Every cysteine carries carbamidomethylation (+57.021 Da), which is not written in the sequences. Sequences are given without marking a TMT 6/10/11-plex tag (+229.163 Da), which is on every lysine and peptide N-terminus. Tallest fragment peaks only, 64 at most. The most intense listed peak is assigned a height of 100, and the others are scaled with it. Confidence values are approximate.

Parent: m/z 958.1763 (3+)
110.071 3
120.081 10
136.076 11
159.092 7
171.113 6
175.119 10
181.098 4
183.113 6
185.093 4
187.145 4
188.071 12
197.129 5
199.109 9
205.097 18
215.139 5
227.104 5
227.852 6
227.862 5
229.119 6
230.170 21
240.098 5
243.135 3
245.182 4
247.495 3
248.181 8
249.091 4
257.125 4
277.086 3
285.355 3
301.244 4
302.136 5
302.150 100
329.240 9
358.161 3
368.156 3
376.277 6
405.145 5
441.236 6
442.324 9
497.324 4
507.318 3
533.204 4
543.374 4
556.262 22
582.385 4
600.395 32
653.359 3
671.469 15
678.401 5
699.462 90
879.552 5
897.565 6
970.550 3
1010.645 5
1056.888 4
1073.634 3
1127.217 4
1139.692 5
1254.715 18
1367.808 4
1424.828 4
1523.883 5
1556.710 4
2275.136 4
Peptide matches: {"VLTGVPTLEDLGVTLTTM[+15.9949]EQQVPW": 0.99}
Theoretical neutral mass: 2871.5143 Da; Error: -2.5 ppm; Matched intensity: 76%; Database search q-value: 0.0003; Neutral mass: 2871.507 Da; Stretches of unproven order: P6-T7, T14-V22
Labelled peaks:
imm W 159.092
internal-LG 171.113
internal-PT-18 181.098
internal-LT-28 187.145
internal-VP 197.129
internal-PT 199.109
y1 205.097
internal-LT 215.139
internal-DL 229.119
cleaved tag 230.170
internal-LE 243.135
internal-TM[+15.9949] 249.091
internal-QQ 257.125
internal-M[+15.9949]E 277.086
a1 301.244
y2 302.150
b1 329.240
internal-LED 358.161
internal-M[+15.9949]EQ 405.145
internal-PTLE 441.236
b2 442.324
internal-M[+15.9949]EQQ 533.204
b3 543.374
internal-PTLED 556.262
b4-18 582.385
b4 600.395
a5 671.469
b5 699.462
b7-18 879.552
b7 897.565
b8 1010.645
b9 1139.692
b10 1254.715
b11 1367.808
b12 1424.828
b13 1523.883

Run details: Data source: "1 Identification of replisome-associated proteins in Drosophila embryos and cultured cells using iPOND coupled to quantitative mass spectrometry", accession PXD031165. Biological source: Drosophila melanogaster. Enzymatic digestion was performed using trypsin. The data were collected using HCD fragmentation.